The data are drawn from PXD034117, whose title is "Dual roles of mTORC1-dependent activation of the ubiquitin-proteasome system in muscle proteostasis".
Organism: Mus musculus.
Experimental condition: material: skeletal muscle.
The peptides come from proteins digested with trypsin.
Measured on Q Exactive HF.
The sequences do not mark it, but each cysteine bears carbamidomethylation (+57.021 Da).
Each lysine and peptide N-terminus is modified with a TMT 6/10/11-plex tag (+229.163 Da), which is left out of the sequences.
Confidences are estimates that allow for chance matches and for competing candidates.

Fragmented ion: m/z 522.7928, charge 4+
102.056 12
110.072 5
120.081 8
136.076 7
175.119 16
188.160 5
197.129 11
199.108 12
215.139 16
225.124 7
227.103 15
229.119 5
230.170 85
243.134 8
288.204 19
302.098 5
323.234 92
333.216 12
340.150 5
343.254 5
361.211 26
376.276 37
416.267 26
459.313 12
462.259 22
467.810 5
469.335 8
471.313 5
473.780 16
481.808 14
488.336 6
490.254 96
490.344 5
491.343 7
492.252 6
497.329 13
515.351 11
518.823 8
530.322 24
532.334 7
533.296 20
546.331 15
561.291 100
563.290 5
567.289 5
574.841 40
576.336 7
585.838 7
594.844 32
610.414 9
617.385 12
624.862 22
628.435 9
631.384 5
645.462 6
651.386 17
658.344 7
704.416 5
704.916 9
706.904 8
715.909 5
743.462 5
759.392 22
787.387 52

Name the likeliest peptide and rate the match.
{"MEAPEIELDADLRK": "99%"}

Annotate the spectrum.
561.291 b3, 490.254 b2, 323.234 y3++, 230.170 whole tag, 787.387 b5, 376.276 y1, 594.844 y8++, 416.267 y5++, 361.211 b1, 530.322 y7++, 759.392 a5, 462.259 a2, 533.296 a3, 651.386 y9++, 215.139 int EI-CO, 473.780 y6++, 227.103 int PE, 102.056 imm. E, 199.108 int PE-CO, 333.216 a1, 515.351 y2-NH3, 628.435 y3-NH3, 243.134 int EI, 706.904 y10-H2O++, 658.344 b4, 585.838 y8-H2O++, 225.124 int EI-H2O, 645.462 y3, 743.462 y4-NH3, 715.909 y10++, 229.119 int LD, 302.098 int DAD

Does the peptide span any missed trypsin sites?
Missed cleavages: 1; C-terminal to R13.